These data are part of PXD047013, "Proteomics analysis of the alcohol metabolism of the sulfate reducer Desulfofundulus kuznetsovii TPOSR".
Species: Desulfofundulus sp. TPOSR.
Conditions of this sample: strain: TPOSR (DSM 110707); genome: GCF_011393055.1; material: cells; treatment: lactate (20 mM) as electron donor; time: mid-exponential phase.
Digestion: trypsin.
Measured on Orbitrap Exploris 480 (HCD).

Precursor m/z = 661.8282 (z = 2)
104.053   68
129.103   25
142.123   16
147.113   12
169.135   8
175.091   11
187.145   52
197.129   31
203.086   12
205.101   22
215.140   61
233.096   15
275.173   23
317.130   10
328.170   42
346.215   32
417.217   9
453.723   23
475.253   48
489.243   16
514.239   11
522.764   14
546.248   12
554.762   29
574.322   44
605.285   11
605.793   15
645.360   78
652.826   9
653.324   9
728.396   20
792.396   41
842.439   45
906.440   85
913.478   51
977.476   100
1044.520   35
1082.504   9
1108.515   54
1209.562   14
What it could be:
#1 LTMANM(ox)AVEAGAK: near certain
Formula: C54H95N15O19S2
Monoisotopic mass: 1321.6370 Da
Mass error: +3.7 ppm
Bond coverage: 10 of 12
Source protein: 3-isopropylmalate dehydratase large subunit (leuC, A0A6N7INW7)
Precursor neutral mass: 1321.642 Da
Residues whose order the peaks leave open: E9-A10, G11-A12
Identified fragments:
mz,ion
147.11,y(1)
275.17,y(3)
475.25,y(5)
574.32,y(6)
645.36,y(7)
792.40,y(8)
906.44,y(9)
453.72,y(9)++
977.48,y(10)
489.24,y(10)++
1108.52,y(11)
554.76,y(11)++
1209.56,y(12)
605.29,y(12)++
215.14,b(2)
417.22,b(4)
129.10,y(1)-H2O
728.40,y(8)-CH4SO
842.44,y(9)-CH4SO
913.48,y(10)-CH4SO
1044.52,y(11)-CH4SO
522.76,y(11)-CH4SO++
546.25,y(11)-NH3++
197.13,b(2)-H2O
328.17,b(3)-H2O
514.24,b(5)-NH3
187.15,a(2)
652.83,p-H2O++
175.09,internal-MA-CO
203.09,internal-MA
205.10,internal-TM-CO
233.10,internal-TM
317.13,internal-MAN
104.05,M immonium
653.32,p-H2O++ isotope